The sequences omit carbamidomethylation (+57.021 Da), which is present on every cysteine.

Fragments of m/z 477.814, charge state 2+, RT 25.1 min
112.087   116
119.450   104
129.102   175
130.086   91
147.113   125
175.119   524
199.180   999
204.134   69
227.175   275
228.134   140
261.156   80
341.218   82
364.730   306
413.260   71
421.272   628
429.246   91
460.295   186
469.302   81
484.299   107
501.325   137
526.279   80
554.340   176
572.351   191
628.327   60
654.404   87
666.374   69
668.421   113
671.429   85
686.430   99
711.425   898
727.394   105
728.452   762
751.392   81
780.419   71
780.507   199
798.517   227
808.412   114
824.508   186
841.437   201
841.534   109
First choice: LLGGLAVRR [99%]
PTMs: none
Chemical formula: C42H79N15O10
Explained intensity: 70%
Backbone bonds with an ion: 6 of 8
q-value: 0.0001
Protein's organism: Homo sapiens
Neutral mass: 953.613 Da
Residues whose order the peaks leave open: A6-R8
Annotated peaks: imm. R-NH3 (112.09), y_1 (175.12), a_2 (199.18), b_2 (227.18), internal-LGG (228.13), b_4 (341.22), y_7++ (364.73), y_3-NH3 (413.26), y_8++ (421.27), precursor-NH3++ (469.30), y_4-NH3 (484.30), y_4 (501.33), y_6-NH3 (654.40), y_6 (671.43), y_7-NH3 (711.43), y_7 (728.45), b_8 (780.51), y_8-NH3 (824.51), y_8 (841.53)

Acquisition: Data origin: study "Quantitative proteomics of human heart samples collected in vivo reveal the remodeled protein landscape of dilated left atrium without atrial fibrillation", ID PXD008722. Sample organism: Homo sapiens. Sample details: material: right atrium biopsy; clinical group: mitral valve regurgitation; fraction: 7. Proteolysis: trypsin. The spectra come from Q Exactive, and fragmentation was by HCD.